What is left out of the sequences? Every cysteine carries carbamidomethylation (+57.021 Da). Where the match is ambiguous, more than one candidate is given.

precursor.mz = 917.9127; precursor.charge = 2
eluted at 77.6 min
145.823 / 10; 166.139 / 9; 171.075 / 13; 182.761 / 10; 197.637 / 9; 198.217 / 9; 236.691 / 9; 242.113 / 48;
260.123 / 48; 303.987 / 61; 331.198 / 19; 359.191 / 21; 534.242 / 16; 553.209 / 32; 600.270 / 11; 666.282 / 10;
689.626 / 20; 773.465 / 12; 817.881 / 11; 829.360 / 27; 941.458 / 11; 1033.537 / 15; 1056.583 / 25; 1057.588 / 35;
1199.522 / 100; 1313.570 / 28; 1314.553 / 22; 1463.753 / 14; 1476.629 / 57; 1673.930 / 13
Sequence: TSAVYNPCIYICMN[Deamidated]K (prob. 95%)
Precursor error: +0.5 ppm
Backbone bonds with an ion: 6 of 14
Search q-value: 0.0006
Source protein: Rhodopsin (rho, P35359)
Measured neutral mass: 1833.811 Da
Stretches of unproven order: T1-A3, P7-I9, Y10-I11, C12-K15
Assigned peaks: y4 (553.21) | y6 (829.36) | y9 (1199.52) | y9^2 (600.27) | y10 (1313.57) | y11 (1476.63) | b3 (260.12) | b4 (359.19) | b2-H2O (171.08) | b3-H2O (242.11) | a4 (331.20)

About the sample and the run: Biological source: Danio rerio. Sample conditions: material: photoreceptor outer segments (retina); genotype: bbs1 knockout; time: adult, 5 months; extract: sucrose gradient enriched outer segments. Protease used: trypsin. How were the spectra acquired? On Q Exactive HF, using HCD.